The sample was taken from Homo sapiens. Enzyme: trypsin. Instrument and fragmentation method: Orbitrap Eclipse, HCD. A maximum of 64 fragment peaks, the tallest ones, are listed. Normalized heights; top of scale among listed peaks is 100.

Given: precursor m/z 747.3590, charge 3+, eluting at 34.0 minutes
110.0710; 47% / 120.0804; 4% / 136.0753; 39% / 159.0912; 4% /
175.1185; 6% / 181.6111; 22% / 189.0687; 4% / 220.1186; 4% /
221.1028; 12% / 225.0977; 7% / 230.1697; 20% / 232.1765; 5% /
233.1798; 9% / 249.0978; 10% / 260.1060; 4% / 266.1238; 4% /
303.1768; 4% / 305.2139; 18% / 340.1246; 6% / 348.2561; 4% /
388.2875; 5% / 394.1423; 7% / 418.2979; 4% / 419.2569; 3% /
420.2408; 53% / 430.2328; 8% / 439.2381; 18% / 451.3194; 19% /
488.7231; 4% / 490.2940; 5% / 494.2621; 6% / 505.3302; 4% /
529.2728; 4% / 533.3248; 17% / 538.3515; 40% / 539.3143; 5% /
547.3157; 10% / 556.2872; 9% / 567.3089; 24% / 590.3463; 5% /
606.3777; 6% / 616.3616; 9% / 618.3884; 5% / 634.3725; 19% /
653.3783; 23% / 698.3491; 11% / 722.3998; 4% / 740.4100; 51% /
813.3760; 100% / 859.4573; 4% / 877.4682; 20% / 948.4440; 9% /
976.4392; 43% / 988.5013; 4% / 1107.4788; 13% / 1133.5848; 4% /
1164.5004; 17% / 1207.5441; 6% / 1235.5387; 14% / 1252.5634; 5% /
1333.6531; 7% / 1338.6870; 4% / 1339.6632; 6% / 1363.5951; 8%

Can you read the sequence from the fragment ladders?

The 3+ precursor at m/z 747.3590 corresponds to a neutral mass of 2239.055 Da.

y series, C-terminal end first, starting from the mass of water plus a proton (19.018):
y1 451.3194: +432.3016 = K(+304.21)
y2 538.3515: +87.0321 = S
y3 653.3783: +115.0268 = D
y4 740.4100: +87.0317 = S
y5 877.4682: +137.0582 = H
y? 1133.5848: +256.1166 = possibly Q + Q
Mass difference, last y ion to MH+: 1106.48 = an open gap

With a proton (1.007) as the starting point, the b ladder from the N-terminus reads:
b1 420.2408: +419.2335 = D with the terminal +304.21
b2 567.3089: +147.0681 = F
b3 698.3491: +131.0402 = M
b4 813.3760: +115.0269 = D
b5 976.4392: +163.0632 = Y
b6 1107.4788: +131.0396 = M
b7 1164.5004: +57.0216 = G
b8 1235.5387: +71.0383 = A
b9 1363.5951: +128.0564 = Q

The matched peptide is (tmtpro)-DFMDYMGAQHSDSK(tmtpro), calculated mass 2239.053 Da.

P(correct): 99%
What each peak is:
- immonium H, 110.0710
- immonium F, 120.0804
- immonium Y, 136.0753
- internal MG, 189.0687
- internal HS, 225.0977
- internal MGA, 260.1060
- internal QH, 266.1238
- tag ion, 305.2139
- internal HSD, 340.1246
- internal FMD, 394.1423
- b1, 420.2408
- y5-H2O²⁺, 430.2328
- y5²⁺, 439.2381
- y1, 451.3194
- y6-H2O²⁺, 494.2621
- y2, 538.3515
- a2, 539.3143
- b2, 567.3089
- y3, 653.3783
- b3, 698.3491
- y4-H2O, 722.3998
- y4, 740.4100
- b4, 813.3760
- y5-H2O, 859.4573
- y5, 877.4682
- a5, 948.4440
- b5, 976.4392
- y6-NH3, 988.5013
- b6, 1107.4788
- y8, 1133.5848
- b7, 1164.5004
- a8, 1207.5441
- b8, 1235.5387
- b9, 1363.5951